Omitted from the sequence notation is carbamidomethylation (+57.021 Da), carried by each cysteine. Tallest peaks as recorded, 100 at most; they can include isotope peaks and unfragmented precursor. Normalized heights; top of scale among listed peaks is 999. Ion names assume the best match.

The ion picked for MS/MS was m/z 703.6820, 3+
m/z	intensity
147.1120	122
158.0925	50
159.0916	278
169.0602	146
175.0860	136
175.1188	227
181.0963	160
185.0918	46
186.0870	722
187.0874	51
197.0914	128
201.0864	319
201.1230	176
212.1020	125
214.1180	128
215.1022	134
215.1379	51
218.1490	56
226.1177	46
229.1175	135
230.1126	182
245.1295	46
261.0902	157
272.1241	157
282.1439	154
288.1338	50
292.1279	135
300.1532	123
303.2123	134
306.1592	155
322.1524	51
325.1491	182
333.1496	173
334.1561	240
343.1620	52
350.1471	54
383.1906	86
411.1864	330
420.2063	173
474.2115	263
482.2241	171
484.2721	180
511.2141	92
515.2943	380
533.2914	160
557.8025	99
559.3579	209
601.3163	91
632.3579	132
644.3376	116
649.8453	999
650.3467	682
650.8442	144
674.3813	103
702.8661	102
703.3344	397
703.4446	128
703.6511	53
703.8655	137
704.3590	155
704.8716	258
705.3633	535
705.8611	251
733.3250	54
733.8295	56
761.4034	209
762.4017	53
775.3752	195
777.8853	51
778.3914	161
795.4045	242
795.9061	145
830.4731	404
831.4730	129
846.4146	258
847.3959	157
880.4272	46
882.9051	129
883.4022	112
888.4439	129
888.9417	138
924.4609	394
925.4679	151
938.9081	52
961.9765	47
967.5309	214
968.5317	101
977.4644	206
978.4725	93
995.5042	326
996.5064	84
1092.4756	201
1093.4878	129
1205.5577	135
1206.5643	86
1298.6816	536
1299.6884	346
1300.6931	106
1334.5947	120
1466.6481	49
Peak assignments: 649.8453 y_12++, 186.0870 b_2, 650.3467 y_12++ 13C, 1298.6816 y_12, 705.3633 y_13-NH3++, 830.4731 y_8, 1299.6884 y_12 13C, 159.0916 W immonium, 705.8611 y_13-NH3++ 13C, 795.4045 y_14++, 175.1188 y_1, 967.5309 y_9, 559.3579 y_5, 484.2721 y_9++, 333.1496 b_3, 272.1241 int(GVD), 169.0602 b_2-NH3, 795.9061 y_14++ 13C, 650.8442 y_12++ 13C2, 888.9417 y_15++ 13C, 831.4730 y_8 13C, 888.4439 y_15++, 1300.6931 y_12 13C2, 674.3813 y_6, 968.5317 y_9 13C, 557.8025 y_10++, 601.3163 y_11++, 158.0925 a_2, 961.9765 y_16++
Assignment: ANFWYQPSFHGVDLSALR via the M+1 peak
Confidence in the match: probable
Modified residues: none | Calculated monoisotopic mass: 2107.0276 Da | Matched intensity: 43% | Cleavages seen: 11 of 17 | Source protein: Histone-arginine methyltransferase CARM1 (CARM1, Q86X55) | Taxon: Homo sapiens | Order not fixed by the main ion series: A1-N2, Y5-Q6, G11-V12, L14-L17

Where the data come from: The sample under study is from Homo sapiens. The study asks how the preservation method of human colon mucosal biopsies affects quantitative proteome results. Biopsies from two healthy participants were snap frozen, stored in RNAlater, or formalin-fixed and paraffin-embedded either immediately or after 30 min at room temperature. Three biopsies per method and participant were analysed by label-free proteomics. The sample: material: colon mucosal biopsy (sigmoid colon); clinical group: healthy; treatment: snap frozen; time: 0 min before stabilization; method: label-free nanoLC-MS/MS, Q Exactive Plus, positive HCD. Digestion protease: trypsin. Ion dissociation was performed by HCD.